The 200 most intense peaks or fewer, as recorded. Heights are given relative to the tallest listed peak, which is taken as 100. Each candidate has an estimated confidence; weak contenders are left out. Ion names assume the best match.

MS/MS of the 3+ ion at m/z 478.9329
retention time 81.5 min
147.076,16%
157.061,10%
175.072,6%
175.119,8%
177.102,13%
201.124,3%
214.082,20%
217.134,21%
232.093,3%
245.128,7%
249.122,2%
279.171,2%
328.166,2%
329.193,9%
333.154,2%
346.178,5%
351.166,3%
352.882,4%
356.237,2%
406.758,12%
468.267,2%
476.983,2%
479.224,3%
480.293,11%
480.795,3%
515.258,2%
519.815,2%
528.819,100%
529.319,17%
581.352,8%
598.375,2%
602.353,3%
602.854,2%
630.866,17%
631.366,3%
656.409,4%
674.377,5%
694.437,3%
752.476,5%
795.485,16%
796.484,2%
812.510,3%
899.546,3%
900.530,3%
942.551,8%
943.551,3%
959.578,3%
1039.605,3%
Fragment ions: 175.119 is y1 | 329.193 is y3 | 598.375 is y5 | 356.237 is y6(2+) | 812.510 is y7 | 406.758 is y7(2+) | 959.578 is y8 | 528.819 is y9(2+) | 602.353 is y10(2+) | 630.866 is y11(2+) | 674.377 is y12(2+) | 175.072 is b2 | 232.093 is b3 | 468.267 is y4-NH3 | 581.352 is y5-NH3 | 694.437 is y6-NH3 | 795.485 is y7-NH3 | 942.551 is y8-NH3 | 1039.605 is y9-NH3 | 519.815 is y9-H2O(2+) | 157.061 is b2-H2O | 214.082 is b3-H2O | 147.076 is a2 | 217.134 is internal FP-CO | 245.128 is internal FP | 249.122 is internal FT | 328.166 is internal PFT-H2O | 346.178 is internal PFT | 529.319 is y9(2+) isotope | 602.854 is y10(2+) isotope | 631.366 is y11(2+) isotope | 796.484 is y7-NH3 isotope | 943.551 is y8-NH3 isotope
Candidates, best first:
- SSGFPFTIIRPGR 99%
Monoisotopic mass: 1433.7779 Da | Precursor error: -0.7 ppm | Explained intensity: 84% | Cleavages seen: 10 of 12 | Protein match: NAD(P)-binding domain-containing protein (KK1_043036, A0A151QZZ8) | Protein positions: 234-246 | Organism: Cajanus cajan | Measured neutral mass: 1433.777 Da | Order not shown by the fragments: I9-R10, P11-G12

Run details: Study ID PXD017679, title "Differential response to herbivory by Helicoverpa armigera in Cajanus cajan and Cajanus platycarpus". Species: Cajanus cajan. The digest was prepared with trypsin. Instrument for these spectra: Q Exactive HF.